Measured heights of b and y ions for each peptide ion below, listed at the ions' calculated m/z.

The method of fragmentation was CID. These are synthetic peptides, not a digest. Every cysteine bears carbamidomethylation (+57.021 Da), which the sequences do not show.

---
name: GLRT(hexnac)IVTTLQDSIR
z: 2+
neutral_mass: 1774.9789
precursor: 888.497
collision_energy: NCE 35
mass: [327.214, 375.235, 472.774, 490.262, 573.330, 618.321, 631.341, 701.383, 725.393, 731.405, 744.425, 744.899, 801.441, 803.444, 832.452, 843.493, 859.986, 933.500, 944.541, 1032.568, 1045.589, 1145.652, 1158.673, 1286.731, 1401.758, 1449.780, 1488.790, 1601.875]
height: [8, 67, 3, 3, 5, 5, 3, 2, 1, 5, 2, 2, 4, 5, 12, 9, 7, 14, 2, 17, 2, 14, 4, 5, 100, 16, 3, 16]
assignment: ["b3", "y3", "b7^2", "y4", "y10^2", "y5", "b4", "b11^2", "y11^2", "y6", "b5", "b12^2", "b13^2", "y12^2", "y7", "b6", "y13^2", "y8", "b7", "y9", "b8", "y10", "b9", "b10", "b11", "y11", "b12", "b13"]

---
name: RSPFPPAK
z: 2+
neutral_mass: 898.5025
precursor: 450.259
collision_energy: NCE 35
mass: [147.113, 218.150, 244.140, 244.634, 293.161, 315.203, 328.692, 341.687, 372.208, 377.206, 412.255, 488.262, 559.324, 585.314, 656.377, 743.409, 753.404]
height: [11, 2, 20, 3, 32, 20, 2, 16, 3, 7, 51, 100, 1, 17, 15, 7, 60]
assignment: ["y1", "y2", "b2", "b4^2", "b5^2", "y3", "y6^2", "b6^2", "y7^2", "b7^2", "y4", "b4", "y5", "b5", "y6", "y7", "b7"]

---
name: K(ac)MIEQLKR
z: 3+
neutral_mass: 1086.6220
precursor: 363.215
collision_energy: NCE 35
mass: [175.119, 208.653, 272.644, 302.153, 303.214, 336.673, 393.745, 415.237, 416.298, 457.262, 459.265, 544.357, 672.339, 673.399]
height: [5, 1, 4, 10, 5, 9, 100, 5, 6, 2, 58, 9, 1, 5]
assignment: ["y1", "y3^2", "b4^2", "b2", "y2", "b5^2", "y6^2", "b3", "y3", "b7^2", "y7^2", "y4", "b5", "y5"]

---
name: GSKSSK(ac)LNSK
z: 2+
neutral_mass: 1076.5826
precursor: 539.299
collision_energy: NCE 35
mass: [224.114, 234.145, 273.156, 316.192, 348.188, 360.188, 403.224, 422.730, 447.220, 461.272, 466.246, 467.272, 510.788, 617.325, 631.377, 718.409, 730.409, 805.441, 844.452, 931.484, 933.536]
height: [1, 9, 6, 1, 13, 10, 2, 1, 6, 15, 6, 48, 64, 10, 13, 36, 13, 100, 9, 21, 4]
assignment: ["b5^2", "y2", "b3", "y5^2", "y3", "b4", "y7^2", "b8^2", "b5", "y4", "b9^2", "y8^2", "y9^2", "b6", "y5", "y6", "b7", "y7", "b8", "b9", "y8"]

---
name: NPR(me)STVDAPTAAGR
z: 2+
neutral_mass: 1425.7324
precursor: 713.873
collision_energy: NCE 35
mass: [382.220, 475.262, 527.270, 562.788, 572.315, 608.326, 643.352, 656.852, 669.368, 758.379, 784.395, 855.432, 857.448, 958.495, 1045.527, 1195.607, 1252.628]
height: [1, 1, 1, 2, 4, 9, 100, 5, 4, 4, 83, 5, 1, 3, 10, 1, 3]
assignment: ["b3", "y5", "b10^2", "b11^2", "y6", "y12^2", "y7", "y13^2", "b6", "y8", "b7", "b8", "y9", "y10", "y11", "b12", "b13"]

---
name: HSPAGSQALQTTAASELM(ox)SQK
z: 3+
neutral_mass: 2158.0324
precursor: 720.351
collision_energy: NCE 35
mass: [225.098, 225.608, 269.124, 275.171, 322.151, 333.154, 362.203, 368.672, 393.188, 425.214, 450.210, 455.221, 489.244, 490.740, 509.239, 537.242, 539.767, 541.263, 590.291, 591.787, 622.323, 625.810, 655.816, 661.328, 665.300, 704.844, 736.337, 747.877, 751.365, 769.366, 825.908, 838.398, 849.421, 883.933, 899.425, 909.435, 919.452, 942.941, 967.978, 977.480, 980.472, 1006.971, 1011.494, 1078.528, 1081.519, 1179.575, 1182.567, 1310.626, 1408.682]
height: [3, 1, 3, 2, 4, 1, 29, 2, 2, 5, 1, 1, 4, 3, 31, 3, 14, 5, 13, 4, 32, 38, 22, 63, 8, 41, 4, 1, 36, 21, 61, 50, 10, 1, 100, 61, 5, 8, 11, 7, 28, 34, 3, 2, 8, 4, 5, 2, 1]
assignment: ["b2", "b5^2", "b6^2", "y2", "b3", "b7^2", "y3", "b8^2", "b4", "b9^2", "b5", "y8^2", "b10^2", "y9^2", "y4", "b6", "b11^2", "y10^2", "b12^2", "y11^2", "y5", "b13^2", "y12^2", "b14^2", "b7", "b15^2", "b8", "y14^2", "y6", "b16^2", "b17^2", "y7", "b9", "y17^2", "b18^2", "y8", "y18^2", "b19^2", "y19^2", "b10", "y9", "b20^2", "y20^2", "b11", "y10", "b12", "y11", "y12", "b15"]

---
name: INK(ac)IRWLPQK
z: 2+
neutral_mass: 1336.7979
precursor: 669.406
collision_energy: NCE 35
mass: [275.171, 372.224, 398.240, 483.798, 485.308, 511.324, 532.324, 555.843, 596.353, 612.864, 827.489, 853.504, 940.573, 966.588, 1063.641, 1110.678, 1191.700]
height: [1, 35, 8, 1, 3, 1, 2, 6, 2, 10, 8, 8, 6, 100, 1, 2, 14]
assignment: ["y2", "y3", "b3", "b7^2", "y4", "b4", "b8^2", "y8^2", "b9^2", "y9^2", "y6", "b6", "y7", "b7", "b8", "y8", "b9"]

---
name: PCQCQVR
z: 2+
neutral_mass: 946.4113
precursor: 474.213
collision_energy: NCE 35
mass: [175.119, 258.091, 274.187, 281.642, 345.671, 386.149, 402.246, 425.687, 546.180, 562.277, 674.238, 690.335, 773.307, 850.366]
height: [25, 34, 16, 1, 2, 25, 16, 70, 5, 41, 13, 100, 18, 42]
assignment: ["y1", "b2", "y2", "y4^2", "y5^2", "b3", "y3", "y6^2", "b4", "y4", "b5", "y5", "b6", "y6"]

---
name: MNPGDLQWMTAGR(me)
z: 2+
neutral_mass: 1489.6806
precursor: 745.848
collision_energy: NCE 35
mass: [246.091, 418.241, 515.192, 549.281, 623.306, 628.276, 680.327, 735.361, 863.419, 942.414, 976.503, 1073.454, 1091.530, 1148.552, 1245.539]
height: [2, 4, 1, 4, 100, 3, 2, 5, 5, 3, 3, 2, 2, 1, 7]
assignment: ["b2", "y4", "b5", "y5", "y11^2", "b6", "y12^2", "y6", "y7", "b8", "y8", "b9", "y9", "y10", "b11"]

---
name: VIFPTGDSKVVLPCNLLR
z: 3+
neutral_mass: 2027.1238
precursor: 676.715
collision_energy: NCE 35
mass: [213.160, 360.228, 386.710, 443.252, 515.330, 522.790, 558.329, 572.324, 606.368, 615.350, 628.866, 649.884, 707.398, 730.377, 735.909, 772.413, 786.432, 814.429, 817.409, 834.959, 885.497, 908.493, 927.513, 984.566, 1044.572, 1143.641, 1256.725]
height: [6, 10, 17, 5, 2, 3, 3, 9, 90, 6, 20, 4, 2, 2, 3, 24, 5, 1, 1, 100, 7, 86, 2, 1, 2, 2, 4]
assignment: ["b2", "b3", "y6^2", "y7^2", "y4", "b10^2", "b5", "b11^2", "y10^2", "b6", "b12^2", "y11^2", "y12^2", "b7", "y13^2", "y6", "y14^2", "b15^2", "b8", "y15^2", "y7", "y16^2", "b17^2", "y8", "b10", "b11", "b12"]